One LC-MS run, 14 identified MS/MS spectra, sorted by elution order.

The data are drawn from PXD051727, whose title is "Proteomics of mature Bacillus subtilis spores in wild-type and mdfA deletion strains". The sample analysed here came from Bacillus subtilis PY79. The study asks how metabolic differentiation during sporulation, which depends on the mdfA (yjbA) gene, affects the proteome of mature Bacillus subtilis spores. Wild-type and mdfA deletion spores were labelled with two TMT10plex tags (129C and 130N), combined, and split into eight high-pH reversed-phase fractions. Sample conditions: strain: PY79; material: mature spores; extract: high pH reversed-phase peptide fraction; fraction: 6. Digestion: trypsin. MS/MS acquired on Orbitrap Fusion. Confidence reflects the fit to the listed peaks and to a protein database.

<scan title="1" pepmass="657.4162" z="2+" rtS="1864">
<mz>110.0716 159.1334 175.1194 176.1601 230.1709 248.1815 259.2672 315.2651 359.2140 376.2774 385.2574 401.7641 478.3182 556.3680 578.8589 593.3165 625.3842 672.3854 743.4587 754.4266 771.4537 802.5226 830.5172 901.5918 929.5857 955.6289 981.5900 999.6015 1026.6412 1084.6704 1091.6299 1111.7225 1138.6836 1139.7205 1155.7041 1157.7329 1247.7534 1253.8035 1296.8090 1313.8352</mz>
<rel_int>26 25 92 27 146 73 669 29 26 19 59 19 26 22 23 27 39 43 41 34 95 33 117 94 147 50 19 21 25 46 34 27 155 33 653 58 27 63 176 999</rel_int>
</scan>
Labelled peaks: 175.1194 = y1, 385.2574 = y3, 955.6289 = y6, 478.3182 = y6^2+, 359.2140 = b1, 830.5172 = b3, 929.5857 = b4, 1026.6412 = b5, 1139.7205 = b6, 802.5226 = a3, 901.5918 = a4, 1111.7225 = a6, 1313.8352 = parent, 230.1709 = whole tag
Leading candidate: [TMT6plex]-ENK[TMT6plex]VPLR (90%)
Theoretical neutral mass: 1312.8233 Da | Matched intensity: 43% | From protein: Uncharacterized FAD-linked oxidoreductase YvdP (yvdP, O06997)

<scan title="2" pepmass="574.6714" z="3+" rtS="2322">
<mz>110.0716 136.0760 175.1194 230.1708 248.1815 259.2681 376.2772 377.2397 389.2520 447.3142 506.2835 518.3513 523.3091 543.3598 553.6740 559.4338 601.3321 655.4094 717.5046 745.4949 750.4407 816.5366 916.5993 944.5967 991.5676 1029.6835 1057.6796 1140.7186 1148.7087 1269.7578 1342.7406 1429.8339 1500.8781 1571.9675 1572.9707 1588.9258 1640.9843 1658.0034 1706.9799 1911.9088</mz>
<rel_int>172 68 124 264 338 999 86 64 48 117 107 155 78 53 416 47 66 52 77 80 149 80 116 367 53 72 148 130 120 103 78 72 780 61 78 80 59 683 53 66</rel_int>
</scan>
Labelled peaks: 175.1194 = y1, 389.2520 = y3, 745.4949 = b3, 816.5366 = b4, 944.5967 = b5, 1057.6796 = b6, 601.3321 = y5-CH4SO, 1140.7186 = b7-CH4SO, 1269.7578 = b8-CH4SO, 559.4338 = a1, 717.5046 = a3, 916.5993 = a5, 1029.6835 = a6, 230.1708 = whole tag
Leading candidate: [TMT6plex]-K[TMT6plex]SAAQLM[Oxidation]ETIR (90%)
Theoretical neutral mass: 1720.9911 Da | Matched intensity: 25% | From protein: Dihydroxy-acid dehydratase (ilvD, P51785)

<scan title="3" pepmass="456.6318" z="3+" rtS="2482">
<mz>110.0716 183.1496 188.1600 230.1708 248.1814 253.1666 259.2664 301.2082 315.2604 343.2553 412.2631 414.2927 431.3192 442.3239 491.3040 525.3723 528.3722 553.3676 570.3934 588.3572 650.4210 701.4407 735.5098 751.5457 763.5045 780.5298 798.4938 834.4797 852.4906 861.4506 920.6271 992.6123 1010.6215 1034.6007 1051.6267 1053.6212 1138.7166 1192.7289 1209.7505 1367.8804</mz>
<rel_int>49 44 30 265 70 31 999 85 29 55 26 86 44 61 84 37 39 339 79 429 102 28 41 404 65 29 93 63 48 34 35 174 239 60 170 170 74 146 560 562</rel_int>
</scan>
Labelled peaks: 491.3040 = y2, 588.3572 = y3, 701.4407 = y4, 798.4938 = y5, 301.2082 = b1, 414.2927 = b2, 570.3934 = b3, 780.5298 = b5, 992.6123 = b7, 553.3676 = b3-NH3, 650.4210 = b4-NH3, 763.5045 = b5-NH3, 1367.8804 = parent, 230.1708 = whole tag
Leading candidate: [TMT6plex]-ALRPLPDK[TMT6plex] (99%)
Theoretical neutral mass: 1366.8702 Da | Matched intensity: 40% | From protein: Lysine--tRNA ligase (lysS, P37477)

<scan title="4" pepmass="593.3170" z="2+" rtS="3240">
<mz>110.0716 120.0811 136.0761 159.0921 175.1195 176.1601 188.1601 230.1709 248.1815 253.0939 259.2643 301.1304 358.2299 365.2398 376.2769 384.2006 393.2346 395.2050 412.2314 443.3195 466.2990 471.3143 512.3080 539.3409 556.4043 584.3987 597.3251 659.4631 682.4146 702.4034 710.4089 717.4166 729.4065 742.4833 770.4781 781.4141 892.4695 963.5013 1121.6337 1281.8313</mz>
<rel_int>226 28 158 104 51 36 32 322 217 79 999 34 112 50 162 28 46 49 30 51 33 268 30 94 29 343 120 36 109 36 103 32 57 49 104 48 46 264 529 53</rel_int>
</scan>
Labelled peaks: 175.1195 = y1, 393.2346 = b1, 597.3251 = b3, 710.4089 = b4, 412.2314 = y4-CH4SO, 729.4065 = y7-CH4SO, 365.2398 = a1, 512.3080 = a2, 682.4146 = a4, 120.0811 = F immonium, 136.0761 = Y immonium, 230.1709 = whole tag
Leading candidate: [TMT6plex]-YFGIPM[Oxidation]GR (90%)
Theoretical neutral mass: 1184.6215 Da | Matched intensity: 21% | From protein: UPF0750 membrane protein YpjC (ypjC, P42978)

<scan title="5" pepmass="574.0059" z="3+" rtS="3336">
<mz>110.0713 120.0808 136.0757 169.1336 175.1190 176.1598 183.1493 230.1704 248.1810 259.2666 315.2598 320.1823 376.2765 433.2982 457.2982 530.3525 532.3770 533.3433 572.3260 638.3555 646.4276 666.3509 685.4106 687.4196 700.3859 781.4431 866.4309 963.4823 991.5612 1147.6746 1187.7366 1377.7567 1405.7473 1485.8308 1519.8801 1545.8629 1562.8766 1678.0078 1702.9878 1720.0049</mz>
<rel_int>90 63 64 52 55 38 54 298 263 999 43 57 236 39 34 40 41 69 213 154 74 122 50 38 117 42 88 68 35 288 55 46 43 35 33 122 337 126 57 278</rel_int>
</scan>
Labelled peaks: 175.1190 = y1, 532.3770 = y2, 1377.7567 = y10, 457.2982 = b2, 572.3260 = b3, 685.4106 = b4, 315.2598 = a1, 1720.0049 = parent, 230.1704 = whole tag
Leading candidate: [TMT6plex]-INDLLSSSEK[TMT6plex]R (90%)
Theoretical neutral mass: 1718.9932 Da | Matched intensity: 21% | From protein: Spore coat protein SA (cotSA, P46915)

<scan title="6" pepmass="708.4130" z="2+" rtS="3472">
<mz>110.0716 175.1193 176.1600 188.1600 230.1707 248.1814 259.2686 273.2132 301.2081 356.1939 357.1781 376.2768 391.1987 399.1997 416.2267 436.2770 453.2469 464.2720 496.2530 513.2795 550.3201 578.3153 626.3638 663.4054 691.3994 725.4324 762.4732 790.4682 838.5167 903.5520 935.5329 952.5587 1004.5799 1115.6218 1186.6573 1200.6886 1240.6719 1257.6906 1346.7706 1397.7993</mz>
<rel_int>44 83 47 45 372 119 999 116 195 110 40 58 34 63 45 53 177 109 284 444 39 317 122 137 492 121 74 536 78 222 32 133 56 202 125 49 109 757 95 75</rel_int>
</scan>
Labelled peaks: 175.1193 = y1, 416.2267 = y4, 513.2795 = y5, 626.3638 = y6, 725.4324 = y7, 838.5167 = y8, 952.5587 = y9, 1115.6218 = y10, 301.2081 = b1, 464.2720 = b2, 578.3153 = b3, 691.3994 = b4, 790.4682 = b5, 903.5520 = b6, 399.1997 = y4-NH3, 496.2530 = y5-NH3, 935.5329 = y9-NH3, 273.2132 = a1, 436.2770 = a2, 550.3201 = a3, 663.4054 = a4, 762.4732 = a5, 391.1987 = internal YNL, 230.1707 = whole tag
Leading candidate: [TMT6plex]-AYNLVIPPSGR (99%)
Theoretical neutral mass: 1414.8135 Da | Matched intensity: 60% | From protein: Transcription termination factor Rho (rho, Q03222)

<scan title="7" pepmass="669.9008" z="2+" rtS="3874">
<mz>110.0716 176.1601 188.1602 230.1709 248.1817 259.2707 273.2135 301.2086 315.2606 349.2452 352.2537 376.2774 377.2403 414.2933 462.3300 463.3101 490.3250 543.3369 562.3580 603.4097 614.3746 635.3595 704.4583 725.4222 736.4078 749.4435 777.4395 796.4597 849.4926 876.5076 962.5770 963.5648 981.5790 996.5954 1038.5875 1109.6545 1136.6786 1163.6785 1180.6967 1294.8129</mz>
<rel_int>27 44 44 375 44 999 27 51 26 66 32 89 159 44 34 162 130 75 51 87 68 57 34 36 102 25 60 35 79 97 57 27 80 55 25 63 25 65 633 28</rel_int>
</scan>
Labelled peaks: 376.2774 = y1, 463.3101 = y2, 635.3595 = y4, 736.4078 = y5, 849.4926 = y6, 962.5770 = y7, 377.2403 = b1, 490.3250 = b2, 603.4097 = b3, 704.4583 = b4, 876.5076 = b6, 349.2452 = a1, 462.3300 = a2, 230.1709 = whole tag
Leading candidate: [TMT6plex]-FLLTGDSK[TMT6plex] (90%)
Theoretical neutral mass: 1337.7960 Da | Matched intensity: 36% | From protein: Probable phosphate butyryltransferase (yqiS, P54530)

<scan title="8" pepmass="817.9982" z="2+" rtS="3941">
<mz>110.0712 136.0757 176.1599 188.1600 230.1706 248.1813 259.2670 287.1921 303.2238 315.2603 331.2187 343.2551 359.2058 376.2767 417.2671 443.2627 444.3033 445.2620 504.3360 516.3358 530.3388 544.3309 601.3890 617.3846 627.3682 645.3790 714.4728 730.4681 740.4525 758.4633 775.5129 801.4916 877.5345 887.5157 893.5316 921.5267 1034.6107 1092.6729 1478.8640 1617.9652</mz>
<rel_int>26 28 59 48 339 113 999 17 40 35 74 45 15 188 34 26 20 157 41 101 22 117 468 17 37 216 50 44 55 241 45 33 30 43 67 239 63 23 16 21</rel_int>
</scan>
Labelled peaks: 376.2767 = y1, 504.3360 = y2, 601.3890 = y3, 714.4728 = y4, 877.5345 = y5, 331.2187 = b1, 445.2620 = b2, 544.3309 = b3, 645.3790 = b4, 758.4633 = b5, 921.5267 = b6, 1034.6107 = b7, 627.3682 = b4-H2O, 740.4525 = b5-H2O, 303.2238 = a1, 417.2671 = a2, 516.3358 = a3, 617.3846 = a4, 730.4681 = a5, 893.5316 = a6, 136.0757 = Y immonium, 230.1706 = whole tag
Leading candidate: [TMT6plex]-TNVTLYIPQK[TMT6plex] (99%)
Theoretical neutral mass: 1633.9809 Da | Matched intensity: 62% | From protein: Uncharacterized protein YvlB (yvlB, O34628)

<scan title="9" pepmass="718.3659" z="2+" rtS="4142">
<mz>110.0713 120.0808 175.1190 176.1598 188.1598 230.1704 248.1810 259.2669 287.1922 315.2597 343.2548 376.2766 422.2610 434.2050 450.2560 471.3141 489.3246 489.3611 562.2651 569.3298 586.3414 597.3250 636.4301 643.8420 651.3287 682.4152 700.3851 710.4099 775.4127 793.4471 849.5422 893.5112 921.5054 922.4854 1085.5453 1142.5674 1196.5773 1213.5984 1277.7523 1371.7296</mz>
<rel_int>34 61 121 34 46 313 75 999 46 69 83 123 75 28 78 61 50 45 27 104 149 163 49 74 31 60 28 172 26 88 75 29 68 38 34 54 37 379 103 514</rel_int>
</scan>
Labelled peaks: 175.1190 = y1, 287.1922 = b1, 450.2560 = b2, 597.3250 = b3, 710.4099 = b4, 434.2050 = y3-NH3, 562.2651 = y4-NH3, 775.4127 = y6-CH4SO, 922.4854 = y7-CH4SO, 1085.5453 = y8-CH4SO, 793.4471 = b5-CH4SO, 921.5054 = b6-CH4SO, 422.2610 = a2, 569.3298 = a3, 682.4152 = a4, 120.0808 = F immonium, 230.1704 = whole tag
Leading candidate: [TMT6plex]-GYFLM[Oxidation]QFER (99%)
Theoretical neutral mass: 1434.7169 Da | Matched intensity: 32% | From protein: Alanine racemase 1 (alr1, P10725)

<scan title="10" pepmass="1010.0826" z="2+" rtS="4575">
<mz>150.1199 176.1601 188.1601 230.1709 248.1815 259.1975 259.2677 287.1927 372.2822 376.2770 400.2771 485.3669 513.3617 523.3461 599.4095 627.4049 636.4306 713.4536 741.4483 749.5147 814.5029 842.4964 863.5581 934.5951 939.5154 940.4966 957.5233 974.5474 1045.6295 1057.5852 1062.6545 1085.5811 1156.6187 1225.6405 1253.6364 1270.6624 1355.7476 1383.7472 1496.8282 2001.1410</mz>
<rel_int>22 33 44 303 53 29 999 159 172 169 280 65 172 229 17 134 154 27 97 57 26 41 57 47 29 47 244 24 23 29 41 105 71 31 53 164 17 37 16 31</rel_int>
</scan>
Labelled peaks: 376.2770 = y1, 523.3461 = y2, 636.4306 = y3, 749.5147 = y4, 863.5581 = y5, 934.5951 = y6, 1062.6545 = y7, 287.1927 = b1, 400.2771 = b2, 513.3617 = b3, 627.4049 = b4, 741.4483 = b5, 842.4964 = b6, 957.5233 = b7, 1085.5811 = b8, 1156.6187 = b9, 1270.6624 = b10, 1383.7472 = b11, 1496.8282 = b12, 1045.6295 = y7-NH3, 939.5154 = b7-H2O, 940.4966 = b7-NH3, 1253.6364 = b10-NH3, 259.1975 = a1, 372.2822 = a2, 485.3669 = a3, 599.4095 = a4, 713.4536 = a5, 814.5029 = a6, 1057.5852 = a8, 1355.7476 = a11, 230.1709 = whole tag
Leading candidate: [TMT6plex]-GLINNTDQANIIFK[TMT6plex] (99%)
Theoretical neutral mass: 2018.1566 Da | Matched intensity: 72% | From protein: Alkaline phosphatase 4 (phoA, P19406)

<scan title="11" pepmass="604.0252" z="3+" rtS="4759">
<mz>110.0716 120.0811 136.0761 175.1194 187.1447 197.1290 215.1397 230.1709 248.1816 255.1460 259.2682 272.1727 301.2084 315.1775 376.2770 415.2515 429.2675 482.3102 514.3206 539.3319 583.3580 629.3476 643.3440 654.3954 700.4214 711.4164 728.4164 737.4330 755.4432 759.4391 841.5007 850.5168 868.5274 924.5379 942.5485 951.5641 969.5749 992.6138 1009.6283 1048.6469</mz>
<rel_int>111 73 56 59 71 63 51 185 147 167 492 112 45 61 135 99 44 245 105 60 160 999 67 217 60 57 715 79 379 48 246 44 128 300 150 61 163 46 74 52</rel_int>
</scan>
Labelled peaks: 175.1194 = y1, 272.1727 = y2, 482.3102 = y4, 583.3580 = y5, 654.3954 = y6, 755.4432 = y7, 868.5274 = y8, 969.5749 = y9, 301.2084 = b1, 415.2515 = b2, 514.3206 = b3, 629.3476 = b4, 728.4164 = b5, 841.5007 = b6, 942.5485 = b7, 255.1460 = y2-NH3, 737.4330 = y7-H2O, 850.5168 = y8-H2O, 951.5641 = y9-H2O, 924.5379 = b7-H2O, 700.4214 = a5, 187.1447 = internal LT-CO, 197.1290 = internal LT-H2O, 215.1397 = internal LT, 230.1709 = whole tag
Leading candidate: [TMT6plex]-ANVDVLTLTATPIPR (99%)
Theoretical neutral mass: 1809.0563 Da | Matched intensity: 76% | From protein: Transcription-repair-coupling factor (mfd, P37474)

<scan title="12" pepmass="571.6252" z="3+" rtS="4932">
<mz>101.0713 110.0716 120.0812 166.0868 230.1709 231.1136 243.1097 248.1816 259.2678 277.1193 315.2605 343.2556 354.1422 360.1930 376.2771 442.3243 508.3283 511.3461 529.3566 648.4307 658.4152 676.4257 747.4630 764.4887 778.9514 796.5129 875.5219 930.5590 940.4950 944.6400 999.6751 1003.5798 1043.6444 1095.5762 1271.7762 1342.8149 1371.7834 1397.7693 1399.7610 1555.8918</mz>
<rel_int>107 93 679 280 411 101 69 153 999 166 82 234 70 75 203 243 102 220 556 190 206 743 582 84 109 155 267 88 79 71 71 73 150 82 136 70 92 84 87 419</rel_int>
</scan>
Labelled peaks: 166.0868 = y1, 343.2556 = b1, 442.3243 = b2, 529.3566 = b3, 676.4257 = b4, 747.4630 = b5, 875.5219 = b6, 1003.5798 = b7, 277.1193 = y2-NH3, 511.3461 = b3-H2O, 658.4152 = b4-H2O, 315.2605 = a1, 648.4307 = a4, 243.1097 = internal QN, 101.0713 = Q immonium, 120.0812 = F immonium, 230.1709 = whole tag
Leading candidate: [TMT6plex]-LVSFAQQNMGGGQF (99%)
Theoretical neutral mass: 1711.8555 Da | Matched intensity: 59% | From protein: Small, acid-soluble spore protein A (sspA, P04831)

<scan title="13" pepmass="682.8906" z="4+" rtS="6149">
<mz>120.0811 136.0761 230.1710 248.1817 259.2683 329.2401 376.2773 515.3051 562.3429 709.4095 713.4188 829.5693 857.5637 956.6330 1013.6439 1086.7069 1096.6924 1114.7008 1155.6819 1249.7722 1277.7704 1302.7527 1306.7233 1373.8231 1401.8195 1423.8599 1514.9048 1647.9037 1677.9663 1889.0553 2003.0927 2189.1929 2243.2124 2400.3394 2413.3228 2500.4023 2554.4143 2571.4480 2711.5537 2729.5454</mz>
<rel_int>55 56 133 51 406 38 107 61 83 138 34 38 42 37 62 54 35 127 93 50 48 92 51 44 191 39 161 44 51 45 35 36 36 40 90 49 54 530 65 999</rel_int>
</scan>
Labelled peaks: 376.2773 = y1, 562.3429 = y3, 709.4095 = y4, 2400.3394 = y17, 329.2401 = b1, 515.3051 = b3, 1155.6819 = b7, 1302.7527 = b8, 1401.8195 = b9, 1514.9048 = b10, 1677.9663 = b11, 1889.0553 = b13-H2O, 1373.8231 = a9, 120.0811 = F immonium, 136.0761 = Y immonium, 230.1710 = whole tag
Leading candidate: [TMT6plex]-VADPAK[TMT6plex]DFVLYQTIFGEK[TMT6plex] (99%)
Theoretical neutral mass: 2727.5456 Da | Matched intensity: 32% | From protein: Uncharacterized protein YcbJ (ycbJ, P42242)

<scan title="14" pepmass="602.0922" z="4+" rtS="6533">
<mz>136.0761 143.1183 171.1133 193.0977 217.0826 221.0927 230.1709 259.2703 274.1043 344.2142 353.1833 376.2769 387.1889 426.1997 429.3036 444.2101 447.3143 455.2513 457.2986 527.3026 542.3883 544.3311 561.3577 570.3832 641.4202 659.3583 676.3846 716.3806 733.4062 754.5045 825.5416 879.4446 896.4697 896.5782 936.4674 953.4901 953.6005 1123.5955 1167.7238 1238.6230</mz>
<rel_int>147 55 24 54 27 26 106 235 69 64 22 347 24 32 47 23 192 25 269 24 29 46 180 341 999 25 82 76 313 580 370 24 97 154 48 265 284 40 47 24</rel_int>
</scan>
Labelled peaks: 376.2769 = y1, 447.3143 = y2, 561.3577 = y3, 676.3846 = y4, 733.4062 = y5, 896.4697 = y6, 953.4901 = y7, 1123.5955 = y9, 1238.6230 = y10, 344.2142 = b1, 457.2986 = b2, 570.3832 = b3, 641.4202 = b4, 754.5045 = b5, 825.5416 = b6, 896.5782 = b7, 953.6005 = b8, 1167.7238 = b10, 544.3311 = y3-NH3, 659.3583 = y4-NH3, 716.3806 = y5-NH3, 879.4446 = y6-NH3, 936.4674 = y7-NH3, 429.3036 = a2, 542.3883 = a3, 143.1183 = internal GI-CO, 171.1133 = internal GI, 193.0977 = internal GY-CO, 217.0826 = internal TD, 221.0927 = internal GY, 274.1043 = internal TDG, 387.1889 = internal GITD, 136.0761 = Y immonium, 230.1709 = whole tag
Leading candidate: [TMT6plex]-NIIALAAGITDGLGYGDNAK[TMT6plex] (99%)
Theoretical neutral mass: 2404.3368 Da | Matched intensity: 94% | From protein: Glycerol-3-phosphate dehydrogenase [NAD(P)+] (gpsA, P46919)